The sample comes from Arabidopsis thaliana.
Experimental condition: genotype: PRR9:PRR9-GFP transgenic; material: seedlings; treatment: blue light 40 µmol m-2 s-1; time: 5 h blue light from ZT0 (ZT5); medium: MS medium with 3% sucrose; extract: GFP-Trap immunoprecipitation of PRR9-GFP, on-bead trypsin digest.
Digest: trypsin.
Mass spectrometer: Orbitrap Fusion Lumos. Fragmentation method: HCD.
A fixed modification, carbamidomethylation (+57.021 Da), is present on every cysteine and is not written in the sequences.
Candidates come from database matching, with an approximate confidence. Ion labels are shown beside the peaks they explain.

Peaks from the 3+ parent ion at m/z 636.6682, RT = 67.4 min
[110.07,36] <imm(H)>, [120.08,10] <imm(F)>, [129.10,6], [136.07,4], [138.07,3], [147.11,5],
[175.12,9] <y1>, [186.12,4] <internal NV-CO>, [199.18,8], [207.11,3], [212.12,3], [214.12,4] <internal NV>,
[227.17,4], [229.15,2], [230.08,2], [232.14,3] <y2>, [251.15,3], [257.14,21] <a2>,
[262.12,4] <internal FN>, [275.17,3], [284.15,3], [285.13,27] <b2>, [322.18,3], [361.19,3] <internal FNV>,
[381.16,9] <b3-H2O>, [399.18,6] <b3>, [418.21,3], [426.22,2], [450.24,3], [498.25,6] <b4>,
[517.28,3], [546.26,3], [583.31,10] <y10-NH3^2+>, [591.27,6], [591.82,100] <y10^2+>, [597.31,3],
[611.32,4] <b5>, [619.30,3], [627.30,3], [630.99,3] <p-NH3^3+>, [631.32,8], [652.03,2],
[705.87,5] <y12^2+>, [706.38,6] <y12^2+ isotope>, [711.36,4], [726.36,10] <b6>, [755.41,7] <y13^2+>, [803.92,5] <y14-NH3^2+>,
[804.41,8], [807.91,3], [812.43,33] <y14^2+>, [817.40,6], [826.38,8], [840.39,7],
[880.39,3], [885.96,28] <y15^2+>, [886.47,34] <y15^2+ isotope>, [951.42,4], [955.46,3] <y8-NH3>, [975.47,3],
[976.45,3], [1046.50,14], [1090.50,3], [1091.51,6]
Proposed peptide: HFNVIDPLRENNNLGR
Probability: 0.99
Other candidates: none
Molecular formula: C82H130N28O25
Precursor error: +3.4 ppm
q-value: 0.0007